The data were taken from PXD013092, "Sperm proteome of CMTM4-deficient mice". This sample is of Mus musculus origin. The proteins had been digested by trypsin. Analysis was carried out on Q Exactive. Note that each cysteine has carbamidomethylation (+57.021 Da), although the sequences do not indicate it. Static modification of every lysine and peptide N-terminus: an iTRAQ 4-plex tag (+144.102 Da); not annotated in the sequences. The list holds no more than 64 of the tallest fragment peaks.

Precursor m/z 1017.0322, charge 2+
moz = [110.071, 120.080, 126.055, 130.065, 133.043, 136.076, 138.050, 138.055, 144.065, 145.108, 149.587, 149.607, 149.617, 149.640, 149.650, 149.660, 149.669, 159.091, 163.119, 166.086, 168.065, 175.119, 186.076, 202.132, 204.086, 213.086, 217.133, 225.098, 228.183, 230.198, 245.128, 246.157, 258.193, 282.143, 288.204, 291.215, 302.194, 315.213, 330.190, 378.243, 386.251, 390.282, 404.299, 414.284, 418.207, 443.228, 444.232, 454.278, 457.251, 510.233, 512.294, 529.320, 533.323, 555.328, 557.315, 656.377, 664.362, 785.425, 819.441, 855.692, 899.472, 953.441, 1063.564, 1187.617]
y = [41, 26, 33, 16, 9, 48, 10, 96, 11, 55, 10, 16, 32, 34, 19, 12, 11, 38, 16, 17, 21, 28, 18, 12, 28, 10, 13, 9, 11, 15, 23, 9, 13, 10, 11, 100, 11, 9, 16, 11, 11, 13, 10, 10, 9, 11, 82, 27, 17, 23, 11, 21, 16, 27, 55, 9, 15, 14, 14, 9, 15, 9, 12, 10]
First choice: GQNILDGGAPFYTTYK, almost certain, 99%
PTMs: only the fixed ones; Formula: C88[13C]6H141N21[15N]2O27; Monoisotopic mass: 2032.0509 Da; Matched intensity: 39%; Bonds covered: 12 of 15; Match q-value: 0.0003; Protein's organism: Mus musculus
Fragment matches:
291.215  y1
444.232  b3
145.108  tag ion
557.315  b4
136.076  imm. Y
454.278  y2
555.328  y3
120.080  imm. F
529.320  a4
330.190  b2
899.472  b8
785.425  b6
819.441  y5
1063.564  y7
202.132  b1
302.194  a2
656.377  y4